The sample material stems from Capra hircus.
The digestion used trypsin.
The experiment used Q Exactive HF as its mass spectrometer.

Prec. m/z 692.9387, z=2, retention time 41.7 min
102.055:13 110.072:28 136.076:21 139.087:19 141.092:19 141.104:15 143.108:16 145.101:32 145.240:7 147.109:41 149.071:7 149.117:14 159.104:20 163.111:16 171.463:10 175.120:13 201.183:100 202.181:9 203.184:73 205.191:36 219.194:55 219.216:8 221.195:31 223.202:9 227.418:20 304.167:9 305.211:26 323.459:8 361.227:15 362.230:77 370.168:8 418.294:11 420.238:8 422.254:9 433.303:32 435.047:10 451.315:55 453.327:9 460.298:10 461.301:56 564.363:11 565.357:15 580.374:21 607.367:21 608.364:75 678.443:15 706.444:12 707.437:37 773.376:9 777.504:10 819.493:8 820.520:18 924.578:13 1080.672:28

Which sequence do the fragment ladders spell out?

The precursor has m/z 692.9387 and charge 2+, which gives a neutral mass of 1383.863 Da.

y ladder as read from the C-terminus, with water plus a proton (19.018) as the base:
y1 451.315: +432.297 = K(+304.21)
y2 565.357: +114.042 = N
y3 678.443: +113.086 = L/I
y4 777.504: +99.061 = V
y5 924.578: +147.074 = F
The gap from the last y ion to the whole peptide (MH+) is 460.29, which corresponds to a gap consistent with R, or G + V, after taking off the terminal +304.21

Stepping through the b ions from the N-terminus, beginning from a proton (1.007):
b1 362.230: +361.223 = G with the terminal +304.21
b2 461.301: +99.071 = V
b3 608.364: +147.063 = F
b4 707.437: +99.073 = V
b5 820.520: +113.083 = L/I
Delta mass, final b ion to full peptide (MH+ minus water): 546.34 = a gap consistent with K(+304.21) + N

The assignment is (itraq8)-GVFVLNK(itraq8), and calculation gives its mass as 1383.870 Da. The mass differences alone cannot distinguish L from I.

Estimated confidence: secure
Annotation: 362.230 [b1], 608.364 [b3], 461.301 [b2], 451.315 [y1], 707.437 [b4], 433.303 [a2], 305.211 [tag ion], 580.374 [a3], 820.520 [b5], 565.357 [y2], 678.443 [y3], 924.578 [y5], 777.504 [y4]